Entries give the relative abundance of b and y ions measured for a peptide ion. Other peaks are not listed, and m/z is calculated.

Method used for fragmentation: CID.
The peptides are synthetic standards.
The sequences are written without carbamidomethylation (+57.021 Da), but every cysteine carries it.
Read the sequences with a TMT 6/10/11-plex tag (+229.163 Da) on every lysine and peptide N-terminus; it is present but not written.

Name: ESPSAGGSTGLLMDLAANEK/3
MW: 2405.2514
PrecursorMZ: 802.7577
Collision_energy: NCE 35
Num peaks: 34
345.703 5 y4++
359.213 11 b1
376.276 55 y1
446.245 11 b2
505.318 29 y2
543.298 2 b3
560.797 7 y8++
617.339 4 y9++
619.361 100 y3
630.330 9 b4
673.881 11 y10++
690.398 100 y4
701.367 34 b5
702.392 11 y11++
752.916 14 y12++
758.388 48 b6
761.435 41 y5
815.410 18 b7
824.943 21 y14++
853.453 2 y15++
874.520 14 y6
888.972 5 y16++
902.442 12 b8
932.488 2 y17++
989.547 16 y7
1003.489 9 b9
1024.530 2 y19++
1060.511 9 b10
1120.587 12 y8
1173.595 20 b11
1233.671 5 y9
1286.679 11 b12
1417.719 2 b13
1532.746 4 b14

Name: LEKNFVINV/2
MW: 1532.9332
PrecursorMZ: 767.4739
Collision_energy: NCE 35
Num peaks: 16
343.254 2 b1
444.282 2 y4
472.297 8 b2
531.829 8 y7++
545.837 28 b5++
595.371 80 b6++
596.350 9 y8++
651.913 94 b7++
708.934 100 b8++
829.555 1 b3
943.598 1 b4
1062.651 4 y7
1090.666 2 b5
1189.734 6 b6
1191.693 4 y8
1302.819 3 b7

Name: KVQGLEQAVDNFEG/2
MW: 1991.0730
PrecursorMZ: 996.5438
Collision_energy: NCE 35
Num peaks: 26
466.193 1 y4
581.220 2 y5
587.428 18 b1
621.385 30 b7++
656.903 39 b8++
680.289 3 y6
686.497 8 b2
706.437 32 b9++
751.326 7 y7
763.951 97 b10++
814.555 9 b3
820.972 59 b11++
871.577 6 b4
879.384 3 y8
894.506 67 b12++
959.028 100 b13++
984.661 7 b5
1113.703 15 b6
1178.532 2 y11
1241.762 8 b7
1306.591 1 y12
1312.799 8 b8
1405.659 2 y13
1411.867 10 b9
1526.894 4 b10
1640.937 1 b11